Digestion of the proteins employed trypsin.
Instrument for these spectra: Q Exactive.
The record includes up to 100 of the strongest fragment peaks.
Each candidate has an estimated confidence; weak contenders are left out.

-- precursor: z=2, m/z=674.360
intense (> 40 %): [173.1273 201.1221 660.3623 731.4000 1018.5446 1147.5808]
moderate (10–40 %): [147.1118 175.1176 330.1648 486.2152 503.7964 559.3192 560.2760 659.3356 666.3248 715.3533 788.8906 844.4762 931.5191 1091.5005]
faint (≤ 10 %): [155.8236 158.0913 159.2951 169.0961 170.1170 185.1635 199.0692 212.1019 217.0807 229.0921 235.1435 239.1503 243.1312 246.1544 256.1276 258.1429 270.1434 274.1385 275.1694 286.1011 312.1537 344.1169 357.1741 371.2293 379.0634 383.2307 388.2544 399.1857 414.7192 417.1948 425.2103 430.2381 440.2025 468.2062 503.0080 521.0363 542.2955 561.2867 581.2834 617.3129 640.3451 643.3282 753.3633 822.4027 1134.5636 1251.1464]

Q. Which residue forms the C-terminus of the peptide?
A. Lysine, K.

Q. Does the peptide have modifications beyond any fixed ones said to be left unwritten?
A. No, nothing to report.

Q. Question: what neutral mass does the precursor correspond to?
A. The m/z less the proton mass (1.00728), all multiplied by 2, is 1346.705 Da.

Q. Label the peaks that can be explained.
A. 147.11 = y_1, 275.17 = y_2, 388.25 = y_3, 559.32 = y_5, 660.36 = y_6, 731.40 = y_7, 844.48 = y_8, 931.52 = y_9, 1018.54 = y_10, 1147.58 = y_11, 201.12 = b_2, 330.16 = b_3, 417.19 = b_4, 617.31 = b_6, 258.14 = y_2-NH3, 371.23 = y_3-NH3, 542.30 = y_5-NH3, 643.33 = y_6-NH3, 312.15 = b_3-H2O, 399.19 = b_4-H2O, 486.22 = b_5-H2O, 173.13 = a_2, 199.07 = internal ES-H2O, 217.08 = internal ES, 243.13 = internal LE

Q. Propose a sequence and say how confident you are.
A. SLESSLATGNLQK [very high]